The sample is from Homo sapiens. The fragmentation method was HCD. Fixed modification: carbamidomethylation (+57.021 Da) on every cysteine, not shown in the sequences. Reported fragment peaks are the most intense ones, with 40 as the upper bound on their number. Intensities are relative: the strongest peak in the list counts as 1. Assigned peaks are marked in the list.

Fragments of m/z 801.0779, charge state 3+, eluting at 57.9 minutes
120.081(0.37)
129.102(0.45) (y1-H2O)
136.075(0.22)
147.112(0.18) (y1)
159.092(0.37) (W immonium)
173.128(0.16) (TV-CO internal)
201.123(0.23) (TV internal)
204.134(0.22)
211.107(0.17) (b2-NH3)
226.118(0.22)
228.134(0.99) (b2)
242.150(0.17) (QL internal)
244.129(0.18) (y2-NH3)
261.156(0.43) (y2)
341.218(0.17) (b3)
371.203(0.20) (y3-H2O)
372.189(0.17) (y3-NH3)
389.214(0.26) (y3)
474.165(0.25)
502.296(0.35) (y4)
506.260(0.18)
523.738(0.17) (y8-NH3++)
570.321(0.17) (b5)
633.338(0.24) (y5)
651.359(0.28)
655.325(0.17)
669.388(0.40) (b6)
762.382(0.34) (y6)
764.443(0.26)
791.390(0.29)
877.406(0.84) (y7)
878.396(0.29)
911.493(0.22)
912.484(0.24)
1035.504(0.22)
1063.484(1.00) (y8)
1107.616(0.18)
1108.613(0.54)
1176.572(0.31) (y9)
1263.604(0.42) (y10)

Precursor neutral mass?
2400.212 Da. Working: subtract the proton mass 1.00728 from the m/z, then multiply by 3.

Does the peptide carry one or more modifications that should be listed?
No modification to report.

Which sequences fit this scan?
  VQLQTVINNQSLWDEMLQNK, probability 99%

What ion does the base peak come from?
m/z 1063.484 is identified as y8, representing the last 8 residues (WDEMLQNK), charge 1+.

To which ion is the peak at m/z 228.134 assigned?
Identity of m/z 228.134: b2 - the first 2 residues (VQ), charge 1+.